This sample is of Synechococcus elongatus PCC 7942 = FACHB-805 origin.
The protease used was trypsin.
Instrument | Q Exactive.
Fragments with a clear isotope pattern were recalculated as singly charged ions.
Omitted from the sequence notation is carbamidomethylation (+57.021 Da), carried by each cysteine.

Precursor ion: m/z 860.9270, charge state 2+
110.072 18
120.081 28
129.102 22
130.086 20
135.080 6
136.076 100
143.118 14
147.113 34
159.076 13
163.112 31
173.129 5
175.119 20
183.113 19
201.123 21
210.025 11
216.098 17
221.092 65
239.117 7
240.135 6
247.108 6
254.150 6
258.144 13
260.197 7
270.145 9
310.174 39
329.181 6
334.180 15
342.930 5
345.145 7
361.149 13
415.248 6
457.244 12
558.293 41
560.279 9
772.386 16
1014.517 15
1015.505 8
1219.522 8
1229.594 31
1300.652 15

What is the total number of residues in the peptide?
It contains 15 residues.

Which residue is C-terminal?
Residue: lysine (K).

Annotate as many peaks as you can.
120.081 (F immonium) | 129.102 (y1-H2O) | 130.086 (y1-NH3) | 136.076 (Y immonium) | 147.113 (y1) | 159.076 (internal SA) | 173.129 (internal LS-CO) | 183.113 (internal LS-H2O) | 201.123 (internal LS) | 216.098 (internal SQ) | 221.092 (b2) | 240.135 (internal GLS-H2O) | 258.144 (internal GLS) | 310.174 (y2) | 329.181 (internal GLSA) | 334.180 (b3) | 457.244 (y3) | 558.293 (y4) | 772.386 (y6) | 1014.517 (y8) | 1229.594 (y10) | 1300.652 (y11)

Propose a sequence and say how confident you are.
1. YGLSASQELDVTFYK [confident, 99%]

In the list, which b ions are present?
b2 and b3.

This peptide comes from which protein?
ATPase (Synpcc7942_2071, Q31LG8), residues 518 to 532 (shared; other genes: 1).

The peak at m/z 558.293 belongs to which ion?
The ion y4 accounts for m/z 558.293: the last 4 residues (TFYK), charge 1+.